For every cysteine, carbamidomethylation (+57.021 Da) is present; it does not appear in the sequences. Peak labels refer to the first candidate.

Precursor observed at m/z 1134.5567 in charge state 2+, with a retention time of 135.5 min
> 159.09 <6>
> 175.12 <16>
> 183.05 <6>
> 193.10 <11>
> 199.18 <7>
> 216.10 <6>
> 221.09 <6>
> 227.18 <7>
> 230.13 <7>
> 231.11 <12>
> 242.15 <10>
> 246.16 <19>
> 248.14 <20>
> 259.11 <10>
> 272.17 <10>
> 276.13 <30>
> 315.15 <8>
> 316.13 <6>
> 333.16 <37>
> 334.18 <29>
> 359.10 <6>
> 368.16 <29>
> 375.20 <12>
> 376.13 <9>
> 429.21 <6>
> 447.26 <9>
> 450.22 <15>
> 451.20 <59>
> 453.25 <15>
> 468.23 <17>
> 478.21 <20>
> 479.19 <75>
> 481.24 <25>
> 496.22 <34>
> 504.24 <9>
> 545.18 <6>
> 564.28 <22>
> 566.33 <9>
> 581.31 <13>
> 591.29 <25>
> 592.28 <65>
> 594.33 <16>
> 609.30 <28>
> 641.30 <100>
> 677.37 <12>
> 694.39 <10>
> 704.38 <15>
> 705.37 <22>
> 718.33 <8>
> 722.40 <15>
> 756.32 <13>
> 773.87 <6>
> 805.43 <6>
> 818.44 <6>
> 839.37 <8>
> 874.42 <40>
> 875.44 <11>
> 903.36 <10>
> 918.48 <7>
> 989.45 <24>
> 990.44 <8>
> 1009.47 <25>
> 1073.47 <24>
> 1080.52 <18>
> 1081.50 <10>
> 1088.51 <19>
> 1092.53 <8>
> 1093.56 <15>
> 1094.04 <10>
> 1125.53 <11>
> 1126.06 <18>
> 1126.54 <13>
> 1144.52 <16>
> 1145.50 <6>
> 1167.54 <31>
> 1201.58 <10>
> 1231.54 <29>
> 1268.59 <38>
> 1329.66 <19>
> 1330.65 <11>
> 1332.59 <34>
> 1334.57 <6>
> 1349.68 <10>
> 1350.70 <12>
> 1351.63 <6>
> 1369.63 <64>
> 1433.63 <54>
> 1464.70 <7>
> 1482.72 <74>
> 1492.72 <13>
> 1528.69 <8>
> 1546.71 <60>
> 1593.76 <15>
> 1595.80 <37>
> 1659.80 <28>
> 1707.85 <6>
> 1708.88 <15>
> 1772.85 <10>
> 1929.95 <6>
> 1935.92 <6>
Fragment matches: 175.12 y1; 193.10 internal GY-CO; 199.18 internal LI-CO; 216.10 internal SAG; 221.09 internal GY; 227.18 internal LI; 242.15 internal AGI; 246.16 y2; 248.14 a2; 259.11 b2-NH3; 276.13 b2; 315.15 b3-H2O; 316.13 b3-NH3; 333.16 b3; 334.18 internal GYL; 368.16 internal FGY; 375.20 y3; 447.26 internal GYLI; 468.23 a4; 478.21 b4-H2O; 479.19 b4-NH3; 481.24 internal FGYL; 496.22 b4; 504.24 y4; 581.31 a5; 591.29 b5-H2O; 592.28 b5-NH3; 609.30 b5; 641.30 y5; 694.39 a6; 704.38 b6-H2O; 705.37 b6-NH3; 722.40 b6; 756.32 y6; 773.87 y14^2+; 818.44 b7-NH3; 839.37 y7-CH4SO; 874.42 b16-NH3^2+; 903.36 y7; 1009.47 y9-CH4SO; 1073.47 y9; 1144.52 y10; 1167.54 y11-CH4SO; 1231.54 y11; 1268.59 y12-CH4SO; 1332.59 y12; 1369.63 y13-CH4SO; 1433.63 y13; 1482.72 y14-CH4SO; 1528.69 y14-H2O; 1546.71 y14; 1595.80 y15-CH4SO; 1659.80 y15; 1708.88 y16-CH4SO
Ranked matches:
- QFGYLILTTSAGIM(ox)DHEEAR [firm]
PTMs: oxidation on M14
Monoisotopic mass: 2267.0892 Da
Mass error: +4.2 ppm
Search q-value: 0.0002
From protein: Ribosomal Protein, Small subunit (rps-15a, O17218)
Protein's organism: Caenorhabditis elegans
Order not fixed by the main ion series: Q1-F2, G12-I13

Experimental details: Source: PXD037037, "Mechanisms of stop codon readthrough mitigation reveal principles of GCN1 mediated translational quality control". The study covers Caenorhabditis elegans and Homo sapiens. Digestion protease: trypsin. Precursors were fragmented using HCD; instrument: Q Exactive HF.